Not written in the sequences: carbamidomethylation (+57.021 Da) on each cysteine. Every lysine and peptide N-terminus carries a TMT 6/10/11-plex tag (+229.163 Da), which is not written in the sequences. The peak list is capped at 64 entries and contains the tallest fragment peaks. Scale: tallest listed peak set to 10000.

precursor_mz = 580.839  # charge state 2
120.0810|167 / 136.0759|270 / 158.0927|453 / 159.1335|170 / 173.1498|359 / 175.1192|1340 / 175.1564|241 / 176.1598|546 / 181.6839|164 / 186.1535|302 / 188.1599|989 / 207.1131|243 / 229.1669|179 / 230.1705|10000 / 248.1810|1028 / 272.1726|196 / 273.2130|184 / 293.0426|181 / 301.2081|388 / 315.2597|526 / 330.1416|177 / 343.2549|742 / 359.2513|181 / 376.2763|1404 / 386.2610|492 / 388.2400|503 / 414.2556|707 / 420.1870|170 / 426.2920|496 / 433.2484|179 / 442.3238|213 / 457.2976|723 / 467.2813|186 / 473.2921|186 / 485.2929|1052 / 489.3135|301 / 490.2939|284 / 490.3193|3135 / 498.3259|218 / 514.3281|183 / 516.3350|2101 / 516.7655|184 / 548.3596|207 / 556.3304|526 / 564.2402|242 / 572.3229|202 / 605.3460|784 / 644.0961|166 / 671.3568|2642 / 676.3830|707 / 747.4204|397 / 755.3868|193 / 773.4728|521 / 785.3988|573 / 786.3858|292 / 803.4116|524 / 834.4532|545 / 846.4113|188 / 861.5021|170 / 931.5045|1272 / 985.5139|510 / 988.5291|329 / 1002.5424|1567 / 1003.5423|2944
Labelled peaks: 376.2763 y1 +K; 490.3193 y2 +N; 605.3460 y3 +D; 676.3830 y4 +A; 747.4204 y5 +A; 834.4532 y6 +S; 414.2556 b2 +PS; 485.2929 b3 +A; 556.3304 b4 +A; 671.3568 b5 +D; 785.3988 b6 +N; 359.2513 y1-NH3; 473.2921 y2-NH3; 467.2813 b3-H2O; 386.2610 a2; 457.2976 a3; 572.3229 p-NH3²⁺; 230.1705 intact tag
Candidate: PSAADNK - firm, 99%
Chemical formula: C44[13C]8H87N11[15N]2O16
Intensity explained: 52%
Protein: Microtubule-associated protein 6 (Map6, Q7TSJ2)
Position in protein: 476-482
Neutral mass: 1159.663 Da
Order not fixed by the main ion series: none

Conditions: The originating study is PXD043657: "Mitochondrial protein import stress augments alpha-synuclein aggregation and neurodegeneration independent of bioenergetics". This sample is of Mus musculus origin. Experimental condition: material: spinal cord, Triton X-100 insoluble fraction; extract: 0.5% Triton X-100 insoluble fraction. Proteolysis: trypsin. For these measurements the instrument was Orbitrap Fusion Lumos.